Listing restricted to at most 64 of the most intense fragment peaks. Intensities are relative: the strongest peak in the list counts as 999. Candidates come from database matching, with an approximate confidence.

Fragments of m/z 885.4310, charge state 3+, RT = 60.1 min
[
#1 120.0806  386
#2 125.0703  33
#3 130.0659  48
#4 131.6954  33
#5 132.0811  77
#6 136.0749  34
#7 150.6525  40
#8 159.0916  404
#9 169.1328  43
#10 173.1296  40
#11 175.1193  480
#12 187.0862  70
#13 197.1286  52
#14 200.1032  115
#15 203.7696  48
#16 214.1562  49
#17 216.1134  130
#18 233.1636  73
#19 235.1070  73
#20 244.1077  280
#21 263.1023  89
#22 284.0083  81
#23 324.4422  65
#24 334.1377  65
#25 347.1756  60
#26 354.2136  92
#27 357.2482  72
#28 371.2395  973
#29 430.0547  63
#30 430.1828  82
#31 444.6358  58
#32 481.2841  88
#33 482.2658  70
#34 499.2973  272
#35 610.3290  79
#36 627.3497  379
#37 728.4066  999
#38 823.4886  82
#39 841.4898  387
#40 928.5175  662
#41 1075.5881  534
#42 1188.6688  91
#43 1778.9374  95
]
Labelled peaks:
175.12	y1
371.24	y3
499.30	y4
627.35	y5
728.41	y6
841.49	y7
928.52	y8
1075.59	y9
1188.67	y10
244.11	b2
430.18	b3
354.21	y3-NH3
481.28	y4-H2O
482.27	y4-NH3
610.33	y5-NH3
823.49	y7-H2O
1778.94	y15-H2O
216.11	a2
169.13	int PV-CO
197.13	int PV
200.10	int AQ
235.11	int FS
263.10	int FD
334.14	int AFD
120.08	F immonium
159.09	W immonium
Suggested sequence: GWWDGQGAFDFAQIFSLTQQPVR
Posterior probability: 99%
Mods: none
Explained intensity: 88%
Bond coverage: 11 of 22
From protein: Secernin-2 (SCRN2, Q96FV2)
Position in protein: 216-238
Species: Homo sapiens
Stretches of unproven order: G1-W2, D4-Q13, P21-V22

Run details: The sample comes from Homo sapiens. Peptides were produced with trypsin as the protease. For these spectra the fragmentation method was HCD.